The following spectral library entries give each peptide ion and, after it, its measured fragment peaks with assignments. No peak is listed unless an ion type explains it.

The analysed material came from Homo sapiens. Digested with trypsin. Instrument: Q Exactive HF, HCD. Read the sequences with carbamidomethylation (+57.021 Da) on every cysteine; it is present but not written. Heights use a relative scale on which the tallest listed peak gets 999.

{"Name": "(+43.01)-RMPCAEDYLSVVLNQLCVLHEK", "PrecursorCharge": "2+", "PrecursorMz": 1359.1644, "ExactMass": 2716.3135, "x": [200.115, 239.114, 249.099, 251.150, 258.145, 267.109, 276.157, 331.155, 356.194, 380.194, 395.202, 413.214, 526.299, 625.366, 732.838, 785.398, 788.321, 886.319, 898.482, 903.344, 910.419, 1026.540, 1066.395, 1140.584, 1162.451, 1179.484, 1221.605, 1253.667, 1266.531, 1277.598, 1286.119, 1286.611, 1348.571, 1350.179, 1350.649, 1352.725, 1365.598, 1447.640, 1464.651, 1538.844, 1560.727, 1577.752, 1814.985, 2305.097], "height": [178, 50, 56, 121, 64, 309, 105, 115, 72, 96, 71, 686, 411, 147, 57, 240, 78, 243, 130, 417, 69, 76, 50, 146, 50, 91, 68, 164, 57, 72, 94, 183, 90, 54, 999, 143, 144, 93, 157, 103, 73, 102, 192, 67], "assignment": ["b1", "internal-HE-CO", "internal-HE-H2O", "internal-LH", "y2-H2O", "internal-HE", "y2", "b2", "internal-LNQ", "internal-LHE", "y3-H2O", "y3", "y4", "y5", "b12 2+", "y6", "b6", "b7-NH3", "y7", "b7", "b15 2+", "y8", "b8", "y9", "b9-NH3", "b9", "b20 2+", "y10", "b10", "b21-NH3 2+", "b21 2+", "b21 2+ M+1", "b11-NH3", "parent-H2O 2+", "parent-NH3 2+", "y11", "b11", "b12-NH3", "b12", "y13", "b13-NH3", "b13", "y15", "b19"]}
Match probability: 0.85